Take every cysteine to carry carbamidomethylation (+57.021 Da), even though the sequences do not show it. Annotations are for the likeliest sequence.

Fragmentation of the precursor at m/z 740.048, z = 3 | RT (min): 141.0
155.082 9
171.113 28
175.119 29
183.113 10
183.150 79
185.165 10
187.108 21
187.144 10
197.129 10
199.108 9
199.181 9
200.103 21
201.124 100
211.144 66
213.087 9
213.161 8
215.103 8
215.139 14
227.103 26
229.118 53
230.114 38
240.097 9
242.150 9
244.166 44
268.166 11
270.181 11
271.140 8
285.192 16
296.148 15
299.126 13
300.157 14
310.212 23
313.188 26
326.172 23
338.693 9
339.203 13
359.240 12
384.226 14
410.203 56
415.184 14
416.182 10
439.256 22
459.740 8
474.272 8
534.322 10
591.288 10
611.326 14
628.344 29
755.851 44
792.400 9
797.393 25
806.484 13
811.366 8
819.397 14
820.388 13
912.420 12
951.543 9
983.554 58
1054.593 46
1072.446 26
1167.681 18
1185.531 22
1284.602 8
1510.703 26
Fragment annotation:
y1 +R	175.119
y3 +LA	359.240
y4 +D	474.272
y5 +H	611.326
y7 +GE	797.393
y8 +D	912.420
y9 +C	1072.446
y10 +L	1185.531
y11 +V	1284.602
y13 +PE	1510.703
y13^2+	755.851
b2 +GL	171.113
b3 +V	270.181
y14-H2O^2+	811.366
DLA internal	300.157
LVP internal	310.212
VEP internal	326.172
PIVE internal	439.256
Best match: GLVPIVEPEVLCDGEHDLAR [99%]
Modifications: only the fixed ones
Intensity explained: 26%
Bonds covered: 12 of 19
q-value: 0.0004
Source protein: Fructose-bisphosphate aldolase 2 (aldo-2, P46563)
Location: 185-204
Observed mass: 2217.122 Da
Peptide ends: one end was not made by the enzyme
Residues whose order the peaks leave open: G1-L2, P4-E7, P8-E9, G14-E15, L18-A19

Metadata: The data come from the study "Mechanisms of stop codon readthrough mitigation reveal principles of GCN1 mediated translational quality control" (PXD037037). Species listed for the study: Caenorhabditis elegans and Homo sapiens. Peptides were generated by digestion with trypsin. Instrument = Q Exactive HF; fragmentation = HCD.